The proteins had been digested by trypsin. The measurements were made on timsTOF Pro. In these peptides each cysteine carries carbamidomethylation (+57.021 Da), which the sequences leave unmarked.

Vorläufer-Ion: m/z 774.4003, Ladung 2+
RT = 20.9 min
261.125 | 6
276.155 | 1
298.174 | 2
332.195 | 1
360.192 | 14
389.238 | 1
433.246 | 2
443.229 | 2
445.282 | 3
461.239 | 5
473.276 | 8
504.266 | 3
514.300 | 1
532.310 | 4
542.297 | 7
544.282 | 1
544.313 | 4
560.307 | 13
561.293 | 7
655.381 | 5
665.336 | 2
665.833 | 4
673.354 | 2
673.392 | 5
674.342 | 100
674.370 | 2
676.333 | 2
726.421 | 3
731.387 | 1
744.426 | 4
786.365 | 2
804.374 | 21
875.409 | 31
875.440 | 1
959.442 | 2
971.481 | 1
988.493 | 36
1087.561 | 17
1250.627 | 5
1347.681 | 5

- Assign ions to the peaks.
  261.13 (int(PY)) | 276.16 (y2) | 298.17 (b3) | 360.19 (int(PYV)) | 389.24 (y3) | 433.25 (a4) | 443.23 (b4-H2O) | 461.24 (b4) | 473.28 (int(LPYV)) | 504.27 (y4) | 532.31 (a5) | 542.30 (b5-H2O) | 544.28 (y10 2+) | 544.31 (int(PYVLA)) | 560.31 (b5) | 561.29 (y5) | 655.38 (b6-H2O) | 665.34 (y12-H2O 2+) | 665.83 (y12-NH3 2+) | 673.35 (int(PYVLAE)) | 673.39 (b6) | 674.34 (y12 2+) | 726.42 (b7-H2O) | 744.43 (b7) | 786.37 (y7-H2O) | 804.37 (y7) | 875.41 (y8) | 988.49 (y9) | 1087.56 (y10) | 1250.63 (y11) | 1347.68 (y12)

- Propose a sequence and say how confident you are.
  SLPYVLAENGDIEK
Conf.: 0.99

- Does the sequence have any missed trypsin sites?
  No missed cleavages.